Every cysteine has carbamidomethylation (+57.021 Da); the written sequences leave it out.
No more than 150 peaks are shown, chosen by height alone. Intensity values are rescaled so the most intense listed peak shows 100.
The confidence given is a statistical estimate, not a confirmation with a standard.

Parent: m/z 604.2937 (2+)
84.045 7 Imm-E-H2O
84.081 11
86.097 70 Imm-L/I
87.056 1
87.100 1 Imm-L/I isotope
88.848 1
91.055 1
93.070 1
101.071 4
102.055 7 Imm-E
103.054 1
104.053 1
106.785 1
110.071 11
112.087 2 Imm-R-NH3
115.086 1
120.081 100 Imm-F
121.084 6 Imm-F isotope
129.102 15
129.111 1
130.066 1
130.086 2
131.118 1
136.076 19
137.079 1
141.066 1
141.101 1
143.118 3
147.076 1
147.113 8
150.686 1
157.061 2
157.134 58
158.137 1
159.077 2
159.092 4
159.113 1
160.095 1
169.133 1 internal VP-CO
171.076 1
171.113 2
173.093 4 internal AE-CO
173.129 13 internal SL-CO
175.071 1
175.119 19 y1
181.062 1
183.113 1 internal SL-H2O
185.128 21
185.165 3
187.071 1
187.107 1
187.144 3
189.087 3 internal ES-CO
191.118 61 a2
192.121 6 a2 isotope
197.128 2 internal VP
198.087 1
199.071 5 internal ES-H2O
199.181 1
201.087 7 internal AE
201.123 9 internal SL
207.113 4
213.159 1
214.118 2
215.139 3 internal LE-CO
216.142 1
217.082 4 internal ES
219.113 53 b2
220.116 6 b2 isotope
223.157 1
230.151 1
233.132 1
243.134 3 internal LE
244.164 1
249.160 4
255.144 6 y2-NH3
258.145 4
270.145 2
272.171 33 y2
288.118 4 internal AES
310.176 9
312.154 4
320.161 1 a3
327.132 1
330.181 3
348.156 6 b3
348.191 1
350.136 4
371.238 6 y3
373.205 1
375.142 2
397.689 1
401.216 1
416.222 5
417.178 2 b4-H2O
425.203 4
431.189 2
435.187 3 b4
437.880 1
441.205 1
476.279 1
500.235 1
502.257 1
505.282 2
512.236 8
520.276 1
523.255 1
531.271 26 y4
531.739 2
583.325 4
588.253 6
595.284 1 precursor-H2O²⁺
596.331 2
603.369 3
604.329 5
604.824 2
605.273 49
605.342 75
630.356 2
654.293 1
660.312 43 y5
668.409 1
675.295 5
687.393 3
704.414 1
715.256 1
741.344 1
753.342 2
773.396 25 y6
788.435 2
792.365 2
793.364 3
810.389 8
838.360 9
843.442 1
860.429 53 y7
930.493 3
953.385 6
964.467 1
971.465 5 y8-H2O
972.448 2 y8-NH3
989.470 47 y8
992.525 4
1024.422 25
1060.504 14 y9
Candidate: FAESLECVPR
Probability: 99%
Modified residues: only the fixed ones | Elemental formula: C52H82N14O17S | Calculated monoisotopic mass: 1206.5703 Da | Precursor mass error: +2.1 ppm | Intensity explained: 57% | Bonds covered: 9 of 9 | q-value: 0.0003 | From protein: T-complex protein 1 subunit theta (NEMVEDRAFT_v1g244189, A7SBU6) | Residues: 440-449

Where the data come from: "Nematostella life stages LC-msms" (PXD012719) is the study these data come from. The sample originates from Nematostella vectensis. Enzymatic digestion was performed using trypsin. What were the spectra measured on? Q Exactive. Processing: isotope clusters collapsed and converted to charge 1; other peaks left as measured.